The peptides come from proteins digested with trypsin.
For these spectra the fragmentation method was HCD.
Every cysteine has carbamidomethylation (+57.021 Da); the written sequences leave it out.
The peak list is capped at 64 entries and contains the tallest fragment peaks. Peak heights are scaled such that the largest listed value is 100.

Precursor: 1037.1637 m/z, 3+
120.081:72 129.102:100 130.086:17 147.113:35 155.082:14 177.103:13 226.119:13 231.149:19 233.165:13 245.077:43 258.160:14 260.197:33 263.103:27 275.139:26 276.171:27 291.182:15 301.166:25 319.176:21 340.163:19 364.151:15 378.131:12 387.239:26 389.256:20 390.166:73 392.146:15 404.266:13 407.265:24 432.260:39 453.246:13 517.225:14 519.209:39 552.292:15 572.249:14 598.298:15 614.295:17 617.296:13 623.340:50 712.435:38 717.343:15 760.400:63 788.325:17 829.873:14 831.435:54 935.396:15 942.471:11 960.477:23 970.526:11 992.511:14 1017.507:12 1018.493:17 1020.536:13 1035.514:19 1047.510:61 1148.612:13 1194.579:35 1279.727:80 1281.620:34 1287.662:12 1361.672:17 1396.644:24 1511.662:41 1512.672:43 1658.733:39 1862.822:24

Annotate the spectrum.
y1 +K 147.113
y2 +L 260.197
y3 +F 407.265
y5 +SE 623.340
y6 +H 760.400
y7 +A 831.435
y8 +E 960.477
y9 +S 1047.510
y10 +F 1194.579
y11 +S 1281.620
y12 +D 1396.644
y13 +D 1511.662
y14 +F 1658.733
y14(2+) 829.873
y16 +GF 1862.822
b2 +[Carbamyl]-KF 319.176
b3 +I 432.260
b9 1035.514
y1-H2O 129.102
y1-NH3 130.086
y3-H2O 389.256
y8-H2O 942.471
b2-H2O 301.166
b5-NH3 617.296
b9-H2O 1017.507
b9-NH3 1018.493
b12-NH3 1287.662
a2 291.182
a3 404.266
int FD 263.103
int FSE 364.151
int FDD 378.131
imm(F) 120.081
y13 isotope 1512.672

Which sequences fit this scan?
* [Carbamyl]-KFISDKDASIVGFFDDSFSEAHSEFLK: 99%